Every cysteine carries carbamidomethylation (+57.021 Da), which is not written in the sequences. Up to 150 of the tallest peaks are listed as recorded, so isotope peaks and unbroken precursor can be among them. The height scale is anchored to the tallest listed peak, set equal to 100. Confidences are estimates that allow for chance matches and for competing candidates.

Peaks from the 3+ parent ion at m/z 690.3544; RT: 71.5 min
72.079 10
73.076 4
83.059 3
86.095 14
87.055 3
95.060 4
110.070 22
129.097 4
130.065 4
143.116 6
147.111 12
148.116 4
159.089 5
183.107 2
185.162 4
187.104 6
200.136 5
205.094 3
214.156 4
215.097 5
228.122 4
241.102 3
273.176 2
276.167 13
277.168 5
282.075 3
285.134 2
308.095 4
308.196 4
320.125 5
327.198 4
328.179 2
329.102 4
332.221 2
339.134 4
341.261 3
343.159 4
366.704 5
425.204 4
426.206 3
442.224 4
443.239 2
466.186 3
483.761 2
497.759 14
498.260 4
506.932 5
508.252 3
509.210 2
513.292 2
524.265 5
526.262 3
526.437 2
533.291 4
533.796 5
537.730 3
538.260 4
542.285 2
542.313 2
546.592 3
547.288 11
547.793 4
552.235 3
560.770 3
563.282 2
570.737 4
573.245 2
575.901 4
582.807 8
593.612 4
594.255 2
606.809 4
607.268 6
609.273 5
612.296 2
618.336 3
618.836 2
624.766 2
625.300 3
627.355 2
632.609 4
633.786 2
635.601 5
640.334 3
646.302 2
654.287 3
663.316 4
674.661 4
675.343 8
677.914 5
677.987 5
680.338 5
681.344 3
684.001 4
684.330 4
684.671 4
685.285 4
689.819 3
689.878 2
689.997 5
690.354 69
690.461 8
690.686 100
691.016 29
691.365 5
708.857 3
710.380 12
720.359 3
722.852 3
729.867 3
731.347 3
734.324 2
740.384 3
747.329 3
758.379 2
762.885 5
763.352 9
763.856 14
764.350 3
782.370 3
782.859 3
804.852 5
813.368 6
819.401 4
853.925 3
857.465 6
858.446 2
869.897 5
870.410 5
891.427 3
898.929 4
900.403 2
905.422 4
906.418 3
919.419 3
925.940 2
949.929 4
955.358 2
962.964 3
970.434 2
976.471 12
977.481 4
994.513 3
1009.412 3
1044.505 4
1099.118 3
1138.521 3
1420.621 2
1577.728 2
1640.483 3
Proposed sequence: (fo)-SLLRPDFHVAAQNCWVK, likely, 65% or S(fo)LLRPDFHVAAQNCWVK, long shot, 15%
Neutral mass: 2068.041 Da
Peak labels (best match): 72.08 -> Imm-V, 86.10 -> Imm-L/I, 87.06 -> Imm-N, 110.07 -> Imm-H, 147.11 -> y1, 148.12 -> y1 isotope, 159.09 -> Imm-W, 497.76 -> b8++, 498.26 -> b8++ isotope, 547.29 -> b9++, 547.79 -> b9++ isotope, 582.81 -> b10++, 606.81 -> y10++, 618.34 -> b11++, 618.84 -> b11++ isotope, 680.34 -> y11++, 690.35 -> p+++, 690.69 -> p+++ isotope, 691.02 -> p+++ 2nd isotope, 710.38 -> b6, 819.40 -> b14++, 857.47 -> b7, 905.42 -> y7, 906.42 -> y7 isotope, 976.47 -> y8, 977.48 -> y8 isotope, 994.51 -> b8

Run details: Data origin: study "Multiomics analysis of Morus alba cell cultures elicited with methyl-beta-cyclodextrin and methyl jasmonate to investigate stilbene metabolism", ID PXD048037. Species: Morus alba. Conditions of this sample: material: suspension culture cells; extract: total protein, phenol extraction, tryptic digest. The protein sample was treated with trypsin for digestion. How were the spectra acquired? On 6550 iFunnel Q-TOF LC/MS, using CID.